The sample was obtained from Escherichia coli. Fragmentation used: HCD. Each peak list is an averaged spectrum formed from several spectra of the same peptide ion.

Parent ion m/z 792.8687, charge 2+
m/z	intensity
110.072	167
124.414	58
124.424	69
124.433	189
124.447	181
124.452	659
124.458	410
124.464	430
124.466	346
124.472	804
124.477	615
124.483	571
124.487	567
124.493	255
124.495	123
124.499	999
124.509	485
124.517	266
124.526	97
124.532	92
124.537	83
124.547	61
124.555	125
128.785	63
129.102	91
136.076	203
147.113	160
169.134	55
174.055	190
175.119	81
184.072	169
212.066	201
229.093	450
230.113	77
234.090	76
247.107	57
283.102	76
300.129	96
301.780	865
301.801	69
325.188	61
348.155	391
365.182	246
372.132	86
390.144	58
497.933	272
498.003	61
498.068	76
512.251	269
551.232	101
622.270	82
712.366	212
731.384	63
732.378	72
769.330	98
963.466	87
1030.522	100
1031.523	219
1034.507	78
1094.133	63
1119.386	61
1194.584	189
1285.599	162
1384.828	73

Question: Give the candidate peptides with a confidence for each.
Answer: NNAGGHANHSLFWK[Dioxidation]
Assignment confidence: 0.99

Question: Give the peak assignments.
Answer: {"b2": 229.093, "y2-NH3": 348.155, "y3": 512.251, "y2": 365.182, "y5": 712.366, "b2-NH3": 212.066, "imm H": 110.072, "y11": 1285.599, "b6": 551.232, "b3": 300.129, "y7": 963.466, "b7": 622.270, "y8": 1034.507, "b3-NH3": 283.102}

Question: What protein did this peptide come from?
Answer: Superoxide dismutase [Mn] (sodA, P00448), residues 74 to 87.